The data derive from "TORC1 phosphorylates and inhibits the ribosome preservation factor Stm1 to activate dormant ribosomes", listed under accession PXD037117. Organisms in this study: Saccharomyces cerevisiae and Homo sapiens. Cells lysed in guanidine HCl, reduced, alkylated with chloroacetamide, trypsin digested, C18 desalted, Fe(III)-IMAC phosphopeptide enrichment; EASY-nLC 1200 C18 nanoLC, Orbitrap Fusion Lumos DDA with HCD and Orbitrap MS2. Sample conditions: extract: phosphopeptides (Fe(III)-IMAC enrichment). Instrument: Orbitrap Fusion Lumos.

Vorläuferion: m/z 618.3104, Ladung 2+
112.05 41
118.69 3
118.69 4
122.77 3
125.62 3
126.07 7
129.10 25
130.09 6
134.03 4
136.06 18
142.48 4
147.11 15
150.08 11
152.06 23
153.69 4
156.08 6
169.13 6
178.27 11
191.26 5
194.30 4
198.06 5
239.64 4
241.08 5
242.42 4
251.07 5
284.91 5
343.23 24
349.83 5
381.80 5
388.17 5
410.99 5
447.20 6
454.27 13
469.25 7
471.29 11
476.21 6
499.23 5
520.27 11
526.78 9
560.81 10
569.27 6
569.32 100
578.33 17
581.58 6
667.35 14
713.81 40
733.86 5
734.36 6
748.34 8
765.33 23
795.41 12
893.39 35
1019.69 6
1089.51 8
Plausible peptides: no confident match
Neutral mass: 1234.606 Da